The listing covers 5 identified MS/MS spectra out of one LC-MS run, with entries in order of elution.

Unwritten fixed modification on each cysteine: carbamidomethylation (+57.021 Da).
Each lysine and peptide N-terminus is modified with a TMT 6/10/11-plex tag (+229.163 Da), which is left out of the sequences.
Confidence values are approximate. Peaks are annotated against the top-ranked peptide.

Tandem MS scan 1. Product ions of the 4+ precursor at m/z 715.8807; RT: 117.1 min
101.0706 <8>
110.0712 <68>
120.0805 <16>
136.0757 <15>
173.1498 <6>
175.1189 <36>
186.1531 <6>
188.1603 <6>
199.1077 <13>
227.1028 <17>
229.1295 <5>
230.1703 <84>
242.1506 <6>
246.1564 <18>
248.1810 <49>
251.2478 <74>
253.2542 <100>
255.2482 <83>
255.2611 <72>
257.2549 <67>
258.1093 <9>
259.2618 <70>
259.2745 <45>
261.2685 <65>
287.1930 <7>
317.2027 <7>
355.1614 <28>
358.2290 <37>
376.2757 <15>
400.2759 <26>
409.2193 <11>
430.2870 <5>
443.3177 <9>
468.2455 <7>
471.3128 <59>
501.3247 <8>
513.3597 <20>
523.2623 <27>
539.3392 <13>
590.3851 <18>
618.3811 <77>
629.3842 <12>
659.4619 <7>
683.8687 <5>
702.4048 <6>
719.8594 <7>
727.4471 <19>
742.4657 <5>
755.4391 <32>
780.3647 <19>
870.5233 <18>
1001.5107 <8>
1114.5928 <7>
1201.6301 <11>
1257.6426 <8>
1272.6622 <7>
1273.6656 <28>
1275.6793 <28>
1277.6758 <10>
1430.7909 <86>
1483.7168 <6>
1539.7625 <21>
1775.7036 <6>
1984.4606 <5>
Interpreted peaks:
175.1189,y1 +R
246.1564,y2 +A
409.2193,y3 +Y
523.2623,y4 +N
780.3647,y7 +AAN[Deamidated]
719.8594,y11^2
1539.7625,y12 +T
358.2290,b1 +Q
471.3128,b2 +L
618.3811,b3 +F
755.4391,b4 +H
229.1295,y2-NH3
443.3177,a2
590.3851,a3
727.4471,a4
258.1093,int(DAA)
355.1614,int(PEQ)
468.2455,int(PEQL)
101.0706,imm. Q
110.0712,imm. H
120.0805,imm. F
136.0757,imm. Y
230.1703,intact tag
Matches:
#1 QLFHPEQLVTGKEDAAN[Deamidated]NYAR (confidence 0.90)

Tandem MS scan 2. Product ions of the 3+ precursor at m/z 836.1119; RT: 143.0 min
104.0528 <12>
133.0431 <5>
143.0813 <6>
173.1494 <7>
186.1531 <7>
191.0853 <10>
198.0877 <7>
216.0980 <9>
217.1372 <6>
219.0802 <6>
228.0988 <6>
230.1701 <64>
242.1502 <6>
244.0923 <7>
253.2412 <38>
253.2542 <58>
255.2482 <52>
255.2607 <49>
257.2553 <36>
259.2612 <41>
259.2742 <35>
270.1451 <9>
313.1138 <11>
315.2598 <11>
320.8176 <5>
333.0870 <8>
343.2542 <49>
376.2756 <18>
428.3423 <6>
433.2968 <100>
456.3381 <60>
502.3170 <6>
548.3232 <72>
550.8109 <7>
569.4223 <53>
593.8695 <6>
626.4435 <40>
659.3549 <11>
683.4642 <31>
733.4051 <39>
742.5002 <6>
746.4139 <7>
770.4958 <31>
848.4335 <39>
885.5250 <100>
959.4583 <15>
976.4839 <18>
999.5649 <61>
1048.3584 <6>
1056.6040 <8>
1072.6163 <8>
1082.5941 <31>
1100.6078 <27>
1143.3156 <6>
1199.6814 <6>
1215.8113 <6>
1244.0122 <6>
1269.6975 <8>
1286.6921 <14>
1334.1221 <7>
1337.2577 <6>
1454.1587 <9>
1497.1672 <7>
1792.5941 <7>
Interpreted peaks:
376.2756,y1 +K
433.2968,y2 +G
548.3232,y3 +N[Deamidated]
733.4051,y5 +GQ
848.4335,y6 +D
976.4839,y7 +Q
343.2542,b1 +I
456.3381,b2 +I
569.4223,b3 +L
626.4435,b4 +G
683.4642,b5 +G
770.4958,b6 +S
885.5250,b7 +D
999.5649,b8 +N
1100.6078,b9 +T
1199.6814,b10 +V
659.3549,y4-NH3
959.4583,y7-NH3
1082.5941,b9-H2O
1269.6975,b11-NH3
315.2598,a1
428.3423,a2
742.5002,a6
1072.6163,a9
191.0853,int(SM-CO)
198.0877,int(NT-H2O)
216.0980,int(NT)
219.0802,int(SM)
242.1502,int(IQ)
244.0923,int(QD)
104.0528,imm. M
230.1701,intact tag
Matches:
#1 IILGGSDNTVSMIQDGQN[Deamidated]GK (confidence 0.99)

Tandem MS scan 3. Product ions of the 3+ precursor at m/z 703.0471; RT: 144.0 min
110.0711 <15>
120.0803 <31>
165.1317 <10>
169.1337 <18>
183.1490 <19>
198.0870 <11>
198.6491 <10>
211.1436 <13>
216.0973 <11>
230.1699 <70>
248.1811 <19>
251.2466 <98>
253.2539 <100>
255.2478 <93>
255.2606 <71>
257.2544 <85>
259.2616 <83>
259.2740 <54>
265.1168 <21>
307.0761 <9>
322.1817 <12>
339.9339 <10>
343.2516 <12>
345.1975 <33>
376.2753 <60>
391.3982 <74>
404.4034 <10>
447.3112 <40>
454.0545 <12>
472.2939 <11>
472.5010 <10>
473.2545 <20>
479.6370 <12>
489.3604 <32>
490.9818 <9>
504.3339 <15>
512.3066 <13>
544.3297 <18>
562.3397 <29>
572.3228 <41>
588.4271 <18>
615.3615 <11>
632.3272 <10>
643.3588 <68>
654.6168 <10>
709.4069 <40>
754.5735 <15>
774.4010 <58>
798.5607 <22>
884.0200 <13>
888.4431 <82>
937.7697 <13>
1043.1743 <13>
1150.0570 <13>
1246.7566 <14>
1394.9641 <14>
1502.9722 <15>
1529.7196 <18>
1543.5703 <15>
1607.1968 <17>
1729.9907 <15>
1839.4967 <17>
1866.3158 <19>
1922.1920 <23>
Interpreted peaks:
376.2753,y1 +K
447.3112,y2 +A
562.3397,y3 +D
709.4069,y4 +F
345.1975,b1 +N[Deamidated]
473.2545,b2 +Q
572.3228,b3 +V
643.3588,b4 +A
774.4010,b5 +M
888.4431,b6 +N
544.3297,a3
615.3615,a4
120.0803,imm. F
230.1699,intact tag
Matches:
#1 N[Deamidated]QVAMNPVNTVFDAK (confidence 0.99)

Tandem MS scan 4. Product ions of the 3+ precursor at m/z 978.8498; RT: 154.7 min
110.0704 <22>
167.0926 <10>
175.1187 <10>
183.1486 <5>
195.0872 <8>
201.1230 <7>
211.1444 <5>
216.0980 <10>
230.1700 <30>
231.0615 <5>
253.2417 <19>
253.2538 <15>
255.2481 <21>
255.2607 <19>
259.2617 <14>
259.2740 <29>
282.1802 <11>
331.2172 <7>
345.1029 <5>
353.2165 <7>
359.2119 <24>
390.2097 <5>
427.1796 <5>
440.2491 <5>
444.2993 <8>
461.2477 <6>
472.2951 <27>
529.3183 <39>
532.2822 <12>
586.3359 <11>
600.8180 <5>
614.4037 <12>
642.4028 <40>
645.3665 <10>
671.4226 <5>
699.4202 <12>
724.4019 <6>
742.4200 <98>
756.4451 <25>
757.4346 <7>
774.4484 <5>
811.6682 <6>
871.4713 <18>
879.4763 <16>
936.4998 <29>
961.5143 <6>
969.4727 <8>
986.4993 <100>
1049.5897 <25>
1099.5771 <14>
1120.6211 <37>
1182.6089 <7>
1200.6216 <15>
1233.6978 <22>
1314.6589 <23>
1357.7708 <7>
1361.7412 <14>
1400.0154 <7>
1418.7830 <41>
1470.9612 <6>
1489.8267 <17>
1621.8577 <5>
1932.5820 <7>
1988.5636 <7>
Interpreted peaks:
175.1187,y1 +R
390.2097,y4 +SGA
461.2477,y5 +A
532.2822,y6 +A
645.3665,y7 +L
742.4200,y8 +P
879.4763,y9 +H
936.4998,y10 +G
1049.5897,y11 +L
1120.6211,y12 +A
1233.6978,y13 +I
1418.7830,y16 +GGA
1489.8267,y17 +A
359.2119,b1 +E
472.2951,b2 +L
529.3183,b3 +G
642.4028,b4 +L
756.4451,b5 +N
871.4713,b6 +N[Deamidated]
986.4993,b7 +D
1099.5771,b8 +I
1200.6216,b9 +T
1314.6589,b10 +N
724.4019,y8-H2O
969.4727,b7-NH3
1182.6089,b9-H2O
331.2172,a1
444.2993,a2
614.4037,a4
167.0926,int(GH-CO)
183.1486,int(PL-CO)
195.0872,int(GH)
211.1444,int(PL)
216.0980,int(TN)
231.0615,int(N[Deamidated]D)
282.1802,int(PLA)
345.1029,int(NN[Deamidated]D)
353.2165,int(PLAA)
440.2491,int(PLAAS)
110.0704,imm. H
230.1700,intact tag
Matches:
#1 ELGLNN[Deamidated]DITNMAGGAIALGHPLAASGAR (confidence 0.85)
#2 ELGLN[Deamidated]NDITNMAGGAIALGHPLAASGAR (confidence 0.15)
The doubt is over which residue is modified.

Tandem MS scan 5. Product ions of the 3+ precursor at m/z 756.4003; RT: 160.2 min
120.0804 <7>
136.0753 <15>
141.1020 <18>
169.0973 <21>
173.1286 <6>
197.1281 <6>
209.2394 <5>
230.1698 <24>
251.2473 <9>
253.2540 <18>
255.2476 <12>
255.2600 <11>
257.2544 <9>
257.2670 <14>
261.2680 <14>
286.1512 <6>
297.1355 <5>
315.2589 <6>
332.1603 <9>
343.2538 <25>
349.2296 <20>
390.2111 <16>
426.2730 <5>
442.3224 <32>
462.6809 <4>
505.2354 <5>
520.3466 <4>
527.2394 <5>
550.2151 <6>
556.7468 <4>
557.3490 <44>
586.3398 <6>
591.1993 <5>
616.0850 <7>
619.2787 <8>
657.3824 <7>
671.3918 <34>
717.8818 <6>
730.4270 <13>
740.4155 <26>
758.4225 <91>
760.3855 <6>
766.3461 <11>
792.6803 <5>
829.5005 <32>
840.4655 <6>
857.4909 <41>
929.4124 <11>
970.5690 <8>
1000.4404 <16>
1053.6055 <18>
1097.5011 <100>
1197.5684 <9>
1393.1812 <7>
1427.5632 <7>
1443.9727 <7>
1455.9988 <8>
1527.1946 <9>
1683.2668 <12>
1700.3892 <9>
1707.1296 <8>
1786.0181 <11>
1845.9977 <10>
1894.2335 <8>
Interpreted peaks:
390.2111,y3 +SQR
505.2354,y4 +D
619.2787,y5 +N
766.3461,y6 +F
929.4124,y7 +Y
1000.4404,y8 +A
1097.5011,y9 +P
343.2538,b1 +L
442.3224,b2 +V
557.3490,b3 +N[Deamidated]
671.3918,b4 +N
758.4225,b5 +S
857.4909,b6 +V
970.5690,b7 +I
286.1512,y2-NH3
740.4155,b5-H2O
840.4655,b6-NH3
1053.6055,b8-H2O
315.2589,a1
730.4270,a5
829.5005,a6
141.1020,int(PA-CO)
169.0973,int(PA)
197.1281,int(VP)
332.1603,int(PAY)
120.0804,imm. F
136.0753,imm. Y
230.1698,intact tag
Matches:
#1 LVN[Deamidated]NSVITVPAYFNDSQR (confidence 0.98)

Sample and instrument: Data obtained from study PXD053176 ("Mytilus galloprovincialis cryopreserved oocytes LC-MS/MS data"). Sample origin: Mytilus galloprovincialis. Sample conditions: material: oocytes; multiplexed conditions: seawater control, DMSO 1.5 M, ethylene glycol 1.5 M, each cryoprotectant with flash freezing or monitored slow freezing; fraction: 5. The protease used was trypsin. Data were collected on LTQ Orbitrap Elite.